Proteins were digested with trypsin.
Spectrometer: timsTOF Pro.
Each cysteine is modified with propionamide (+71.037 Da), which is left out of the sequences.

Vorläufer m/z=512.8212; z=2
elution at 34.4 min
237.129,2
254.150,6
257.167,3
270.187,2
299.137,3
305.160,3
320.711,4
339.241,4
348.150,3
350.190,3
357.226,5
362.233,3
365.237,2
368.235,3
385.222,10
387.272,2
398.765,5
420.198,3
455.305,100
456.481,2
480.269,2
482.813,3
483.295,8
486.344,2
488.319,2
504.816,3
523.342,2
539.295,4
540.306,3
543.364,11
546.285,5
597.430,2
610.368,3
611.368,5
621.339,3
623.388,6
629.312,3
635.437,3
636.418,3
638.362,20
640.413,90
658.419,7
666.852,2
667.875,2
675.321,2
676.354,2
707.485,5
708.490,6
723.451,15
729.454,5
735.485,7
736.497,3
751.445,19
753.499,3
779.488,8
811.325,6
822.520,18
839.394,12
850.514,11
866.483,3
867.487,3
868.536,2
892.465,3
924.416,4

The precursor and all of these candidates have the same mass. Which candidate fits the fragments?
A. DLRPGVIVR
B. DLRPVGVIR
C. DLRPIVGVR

Chosen: A (DLRPGVIVR). Matched fragment ions of the b and y series: 12 for A, 9 for B and 8 for C.

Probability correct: 0.99
Marked peaks:
y3: 387.272
y4: 486.344
y5: 543.364
y6: 640.413
y6²⁺: 320.711
y7²⁺: 398.765
y8²⁺: 455.305
b3: 385.222
b5: 539.295
b6: 638.362
b7: 751.445
b8: 850.514
y6-NH3: 623.388
y7-NH3: 779.488
b6-NH3: 621.339
a3: 357.226
a6: 610.368
a7: 723.451
a8: 822.520
int PGV: 254.150